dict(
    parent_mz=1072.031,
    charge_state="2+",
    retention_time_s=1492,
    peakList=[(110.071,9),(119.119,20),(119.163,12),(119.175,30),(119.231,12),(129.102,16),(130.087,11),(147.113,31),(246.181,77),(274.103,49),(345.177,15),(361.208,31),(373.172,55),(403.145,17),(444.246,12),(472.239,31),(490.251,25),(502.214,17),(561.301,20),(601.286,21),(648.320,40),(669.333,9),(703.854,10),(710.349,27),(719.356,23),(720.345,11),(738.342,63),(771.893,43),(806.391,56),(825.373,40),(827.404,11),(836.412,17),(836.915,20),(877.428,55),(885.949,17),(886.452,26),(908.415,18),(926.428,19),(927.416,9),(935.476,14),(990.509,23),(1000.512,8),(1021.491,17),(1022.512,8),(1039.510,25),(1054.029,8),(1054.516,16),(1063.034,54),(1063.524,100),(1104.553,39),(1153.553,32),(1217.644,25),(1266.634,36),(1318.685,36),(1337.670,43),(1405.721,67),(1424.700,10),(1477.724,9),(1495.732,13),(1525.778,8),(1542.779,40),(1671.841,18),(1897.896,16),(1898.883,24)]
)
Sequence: SGEVVEHSTLNLASASAEDVK
Assignment confidence: 0.99
Other contenders: nothing close
Molecular formula: C89H147N25O36; Cleavages seen: 17 of 20; From protein: Na(+)-translocating NADH-quinone reductase subunit A (nqrA, F0RB65); Protein positions: 100-120; Protein's organism: Cellulophaga lytica; Observed mass: 2142.047 Da; Residues the ladder does not order: S1-E3, S16-A17
Annotation: {"p-NH3++": 1063.52, "y2+": 246.18, "y14+": 1405.72, "b7+": 738.34, "y8+": 806.39, "b4+": 373.17, "y9+": 877.43, "p-H2O++": 1063.03, "b3+": 274.10, "y15++": 771.89, "b13+": 1337.67, "y6+": 648.32, "y15+": 1542.78, "b8+": 825.37, "y11+": 1104.55, "b12+": 1266.63, "y13+": 1318.69, "b11+": 1153.55, "y3+": 361.21, "y1+": 147.11, "b5+": 472.24, "a7+": 710.35, "y17++ 13C": 886.45, "y4+": 490.25, "b10+": 1039.51, "y12+": 1217.64, "b19+ 13C": 1898.88, "y10+": 990.51, "y7+": 719.36, "b6+": 601.29, "y16++ 13C": 836.92, "b9+": 926.43, "b9-H2O+": 908.42, "y16++": 836.41, "b10-H2O+": 1021.49, "y17++": 885.95, "internal-SAED": 403.15, "y1-H2O+": 129.10, "b19+": 1897.90, "a4+": 345.18, "y18++": 935.48, "b15+": 1495.73, "a5+": 444.25, "b17++": 827.40, "y1-NH3+": 130.09, "b14-H2O++": 703.85, "b14+": 1424.70, "b13++": 669.33, "b15-H2O+": 1477.72, "imm. H": 110.07}

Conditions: The study's record names Cellulophaga lytica and Pseudosulfitobacter pseudonitzschiae. Cells harvested from RMAR agar plates, lysed in SDS/DTT buffer by sonication, digested using protein aggregation capture on microparticles; nano-LC (nLC1000) Orbitrap Exploris 480 data-dependent MS/MS, label-free quantification with MaxQuant. The sample: material: cells from agar colonies; medium: RMAR agar (1.2% agar). The sample was digested using trypsin. These are HCD spectra acquired on Orbitrap Exploris 480.